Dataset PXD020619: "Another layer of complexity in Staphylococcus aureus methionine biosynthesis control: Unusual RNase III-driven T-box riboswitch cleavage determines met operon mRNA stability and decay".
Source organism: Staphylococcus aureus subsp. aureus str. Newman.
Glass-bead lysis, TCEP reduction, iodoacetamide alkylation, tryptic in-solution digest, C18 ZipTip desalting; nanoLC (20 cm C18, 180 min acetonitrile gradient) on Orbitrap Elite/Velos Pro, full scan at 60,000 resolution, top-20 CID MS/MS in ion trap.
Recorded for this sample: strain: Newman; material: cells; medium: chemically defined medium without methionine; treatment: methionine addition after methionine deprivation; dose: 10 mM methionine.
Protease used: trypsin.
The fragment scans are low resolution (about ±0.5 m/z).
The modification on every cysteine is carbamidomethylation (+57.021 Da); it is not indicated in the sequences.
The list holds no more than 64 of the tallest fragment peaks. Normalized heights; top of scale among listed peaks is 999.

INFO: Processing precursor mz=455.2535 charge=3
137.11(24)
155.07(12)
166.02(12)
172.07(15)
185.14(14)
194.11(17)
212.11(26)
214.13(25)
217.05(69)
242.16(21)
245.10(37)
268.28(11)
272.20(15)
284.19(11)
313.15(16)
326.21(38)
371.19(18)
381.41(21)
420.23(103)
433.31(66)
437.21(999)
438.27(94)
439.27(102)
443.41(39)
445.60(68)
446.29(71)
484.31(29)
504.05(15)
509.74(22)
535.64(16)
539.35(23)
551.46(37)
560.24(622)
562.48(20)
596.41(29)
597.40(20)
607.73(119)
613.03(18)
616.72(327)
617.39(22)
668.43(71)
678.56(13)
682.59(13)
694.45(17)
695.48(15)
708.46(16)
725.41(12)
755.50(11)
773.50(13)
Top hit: MLTEQEK(+8.01)DIIK(+8.01)
Match probability: 99%
Molecular formula: C46[13C]12H102N10[15N]4O20S
Precursor mass error: -0.9 ppm
Protein match: nitric oxide dioxygenase (NWMN_0175, A0A0H3K6G1)
Residues: 1-11
Neutral mass: 1362.739 Da
Annotated peaks: 137.11 (y1-H2O+), 217.05 (a2+), 245.10 (b2+), 445.60 (y7++), 509.74 (y8++), 551.46 (y9-H2O++), 560.24 (y9++), 596.41 (b10-H2O++), 607.73 (y10-H2O++), 616.72 (y10++)